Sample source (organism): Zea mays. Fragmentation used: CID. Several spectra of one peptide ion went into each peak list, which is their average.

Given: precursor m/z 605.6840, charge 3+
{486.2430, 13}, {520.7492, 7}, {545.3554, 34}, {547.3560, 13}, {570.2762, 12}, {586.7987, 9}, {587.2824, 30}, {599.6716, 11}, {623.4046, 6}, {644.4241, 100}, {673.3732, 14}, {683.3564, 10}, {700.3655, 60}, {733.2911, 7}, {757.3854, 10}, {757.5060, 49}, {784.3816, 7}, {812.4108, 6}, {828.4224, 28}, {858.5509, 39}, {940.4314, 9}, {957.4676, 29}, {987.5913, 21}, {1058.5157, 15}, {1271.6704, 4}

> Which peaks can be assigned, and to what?
y5 = 545.3554 | y6 +V = 644.4241 | y7 +L = 757.5060 | y8 +T = 858.5509 | y9 +E = 987.5913 | b4 = 486.2430 | b5 +T = 587.2824 | b6 +L = 700.3655 | b7 +Q = 828.4224 | b8 +E = 957.4676 | b9 +T = 1058.5157 | b8-17 = 940.4314 | b9-18^2 = 520.7492 | precursor-18^3 = 599.6716

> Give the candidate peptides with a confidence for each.
KGNWTLQETLVLITAK
Chance of being right: 99%

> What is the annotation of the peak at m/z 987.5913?
That's y9 at m/z 987.5913, in other words the last 9 residues (ETLVLITAK), charge 1+.

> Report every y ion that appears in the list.
y5, y6, y7, y8 and y9.

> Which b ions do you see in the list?
b4, b5, b6, b7, b8 and b9.

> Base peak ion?
m/z 644.4241 is identified as y6, representing the last 6 residues (VLITAK), charge 1+.